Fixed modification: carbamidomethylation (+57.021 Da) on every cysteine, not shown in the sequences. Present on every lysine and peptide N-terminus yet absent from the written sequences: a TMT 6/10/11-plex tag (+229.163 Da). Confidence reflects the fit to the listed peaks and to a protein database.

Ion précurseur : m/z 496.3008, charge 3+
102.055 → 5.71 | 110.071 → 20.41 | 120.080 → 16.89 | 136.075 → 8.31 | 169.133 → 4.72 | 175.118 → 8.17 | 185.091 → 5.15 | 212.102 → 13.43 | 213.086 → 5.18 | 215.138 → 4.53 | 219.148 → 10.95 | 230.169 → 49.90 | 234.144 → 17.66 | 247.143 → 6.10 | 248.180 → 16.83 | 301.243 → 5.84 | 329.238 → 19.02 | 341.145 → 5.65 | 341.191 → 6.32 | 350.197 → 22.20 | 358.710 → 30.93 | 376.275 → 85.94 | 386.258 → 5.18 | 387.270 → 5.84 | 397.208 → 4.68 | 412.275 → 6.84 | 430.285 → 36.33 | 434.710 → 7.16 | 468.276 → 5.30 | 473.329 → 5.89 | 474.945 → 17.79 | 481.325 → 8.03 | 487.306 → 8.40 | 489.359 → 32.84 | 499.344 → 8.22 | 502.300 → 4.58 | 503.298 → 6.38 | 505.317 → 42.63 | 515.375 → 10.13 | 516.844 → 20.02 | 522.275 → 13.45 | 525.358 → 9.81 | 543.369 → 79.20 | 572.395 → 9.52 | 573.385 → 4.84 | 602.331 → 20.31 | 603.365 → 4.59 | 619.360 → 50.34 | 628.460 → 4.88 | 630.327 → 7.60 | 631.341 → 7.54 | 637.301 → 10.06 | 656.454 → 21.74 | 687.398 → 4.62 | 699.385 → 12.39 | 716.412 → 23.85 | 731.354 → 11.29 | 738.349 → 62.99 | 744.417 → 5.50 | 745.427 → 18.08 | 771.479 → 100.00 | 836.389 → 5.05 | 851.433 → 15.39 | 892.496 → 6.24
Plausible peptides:
1. VTLLDPNEK (99%)
Modified residues: only the fixed ones
Formula: C61[13C]8H117N13[15N]2O20
Calculated monoisotopic mass: 1485.8808 Da
Precursor mass error: -0.2 ppm
Protein match: NADH-cytochrome b5 reductase (CYB5R1, A0ABI7XJ57)
Protein positions: 38-46
Species: Felis catus
Residues whose order the peaks leave open: none
Marked peaks: 102.06 [E immonium], 185.09 [int(DP-CO)], 212.10 [int(PN)], 213.09 [int(DP)], 215.14 [int(TL)], 230.17 [tag ion], 301.24 [a1], 329.24 [b1], 341.15 [int(PNE)], 350.20 [y4-NH3^2], 358.71 [y4^2], 376.28 [y1], 412.28 [b2-H2O], 430.29 [b2], 487.31 [y2-H2O], 505.32 [y2], 515.38 [a3], 525.36 [b3-H2O], 543.37 [b3], 602.33 [y3-NH3], 619.36 [y3], 628.46 [a4], 656.45 [b4], 699.39 [y4-NH3], 716.41 [y4], 771.48 [b5]

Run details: Sample organism: Felis catus. Proteolysis: trypsin. MS instrument: Orbitrap Fusion Lumos.